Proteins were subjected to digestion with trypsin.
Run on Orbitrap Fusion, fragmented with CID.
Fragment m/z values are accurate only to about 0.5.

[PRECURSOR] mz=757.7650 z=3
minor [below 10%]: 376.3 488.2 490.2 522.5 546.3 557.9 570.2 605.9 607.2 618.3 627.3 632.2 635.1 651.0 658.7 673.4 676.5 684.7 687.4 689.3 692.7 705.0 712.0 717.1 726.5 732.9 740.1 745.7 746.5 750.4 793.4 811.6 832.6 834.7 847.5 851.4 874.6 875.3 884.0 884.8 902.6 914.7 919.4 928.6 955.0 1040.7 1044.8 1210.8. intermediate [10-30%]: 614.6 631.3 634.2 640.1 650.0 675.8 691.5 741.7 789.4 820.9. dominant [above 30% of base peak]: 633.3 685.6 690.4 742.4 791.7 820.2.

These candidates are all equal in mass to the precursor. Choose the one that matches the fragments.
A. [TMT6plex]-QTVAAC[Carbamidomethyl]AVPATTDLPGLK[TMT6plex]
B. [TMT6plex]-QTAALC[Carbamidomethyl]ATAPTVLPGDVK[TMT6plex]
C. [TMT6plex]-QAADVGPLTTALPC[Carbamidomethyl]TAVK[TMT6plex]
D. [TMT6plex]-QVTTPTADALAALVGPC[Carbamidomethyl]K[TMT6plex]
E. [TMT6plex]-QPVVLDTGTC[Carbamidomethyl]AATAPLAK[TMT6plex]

Final answer: D, [TMT6plex]-QVTTPTADALAALVGPC[Carbamidomethyl]K[TMT6plex]. Per candidate, the matched b and y ions number 3 for A, 2 for B, 2 for C, 10 for D and 1 for E.

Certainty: 0.99
Matched peaks: 376.3 (y(1)), 633.3 (y(3)), 690.4 (y(4)), 789.4 (y(5)), 902.6 (y(6)), 928.6 (b(7)), 650.0 (b(11)++), 685.6 (b(12)++), 741.7 (b(13)++), 791.7 (b(14)++), 820.2 (b(15)++), 631.3 (a(4)), 614.6 (b(10)++ or y(10)++), 634.2 (y(3) 13C), 691.5 (y(4) 13C)